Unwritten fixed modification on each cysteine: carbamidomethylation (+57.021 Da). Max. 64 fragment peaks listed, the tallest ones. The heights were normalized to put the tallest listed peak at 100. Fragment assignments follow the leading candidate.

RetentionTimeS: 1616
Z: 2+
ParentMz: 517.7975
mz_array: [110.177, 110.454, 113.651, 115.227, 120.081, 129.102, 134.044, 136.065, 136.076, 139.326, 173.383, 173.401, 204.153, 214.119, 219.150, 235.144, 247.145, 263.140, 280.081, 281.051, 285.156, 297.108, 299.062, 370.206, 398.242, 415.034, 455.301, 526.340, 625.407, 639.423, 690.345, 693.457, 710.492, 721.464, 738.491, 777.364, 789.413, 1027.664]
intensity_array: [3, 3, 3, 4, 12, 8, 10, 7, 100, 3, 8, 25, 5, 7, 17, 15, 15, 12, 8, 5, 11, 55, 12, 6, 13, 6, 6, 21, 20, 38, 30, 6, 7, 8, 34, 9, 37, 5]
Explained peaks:
y1+	134.044
imm(Y)	136.076
int NV	214.119
b4-H2O++	219.150
int VY-CO	235.144
int VY	263.140
int NVA	285.156
y2+	297.108
int NVAI	398.242
b4+	455.301
b5+	526.340
b6+	639.423
a7+	710.492
b7-NH3+	721.464
b7+	738.491
Interpretation: IKNVAIVYD
ID confidence: 99%
Alternative assignments: n/a
PTMs: none
Elemental formula: C48H79N11O14
Error: -0.3 ppm
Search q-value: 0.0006
Protein: Leucine-specific-binding protein (livK, A0A0D8FQH3)
Protein's organism: Ferrimicrobium acidiphilum
Specificity: one end was not made by the enzyme
Order not shown by the fragments: I1-V4

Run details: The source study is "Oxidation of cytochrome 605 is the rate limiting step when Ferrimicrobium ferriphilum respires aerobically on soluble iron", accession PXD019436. Taxonomy: Ferrimicrobium acidiphilum DSM 19497. Sample conditions: run type: fraction series; strain: DSM 19497; material: cells; fraction: basic reverse phase fraction 08. Proteins were digested with trypsin. The peptide ions were fragmented by HCD; the mass spectrometer was Orbitrap Fusion.